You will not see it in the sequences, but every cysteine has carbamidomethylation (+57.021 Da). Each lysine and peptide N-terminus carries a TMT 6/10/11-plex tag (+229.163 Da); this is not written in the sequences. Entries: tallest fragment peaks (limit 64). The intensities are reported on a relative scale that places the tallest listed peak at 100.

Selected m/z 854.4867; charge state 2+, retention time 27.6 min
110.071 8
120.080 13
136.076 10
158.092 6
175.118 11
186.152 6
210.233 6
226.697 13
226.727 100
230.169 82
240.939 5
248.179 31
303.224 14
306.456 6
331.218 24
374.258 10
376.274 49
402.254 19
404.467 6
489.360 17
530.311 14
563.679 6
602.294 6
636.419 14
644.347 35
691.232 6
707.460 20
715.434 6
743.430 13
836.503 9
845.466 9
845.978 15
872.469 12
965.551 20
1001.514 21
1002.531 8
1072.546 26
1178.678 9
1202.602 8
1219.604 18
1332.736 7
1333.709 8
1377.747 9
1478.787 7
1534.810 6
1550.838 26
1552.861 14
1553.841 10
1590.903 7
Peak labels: {"y1": 376.274, "y2": 489.360, "y3": 636.419, "y4": 707.460, "y5": 836.503, "y6": 965.551, "y8": 1178.678, "y10": 1377.747, "b1": 331.218, "b2": 402.254, "b3": 530.311, "b4": 644.347, "b5": 743.430, "b6": 872.469, "b7": 1001.514, "b8": 1072.546, "b9": 1219.604, "b10": 1332.736, "b9-NH3": 1202.602, "a1": 303.224, "a2": 374.258, "a5": 715.434, "p-H2O^2": 845.466, "p-NH3^2": 845.978, "imm F": 120.080, "tag ion": 230.169, "b7 13C": 1002.531}
Possible peptides:
#1 TAQNVEEAFIK (secure, 99%)
Calculated mass: 1706.9609 Da
Mass error: -1.2 ppm
Bonds covered: 10 of 10
Taxon: Arabidopsis thaliana
Neutral mass: 1706.959 Da

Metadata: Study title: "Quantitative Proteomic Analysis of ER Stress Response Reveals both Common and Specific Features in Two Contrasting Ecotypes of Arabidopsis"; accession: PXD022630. The sample originates from Arabidopsis thaliana. Conditions of this sample: material: whole seedlings. The protease here was trypsin. Recorded with HCD fragmentation (instrument: Q Exactive).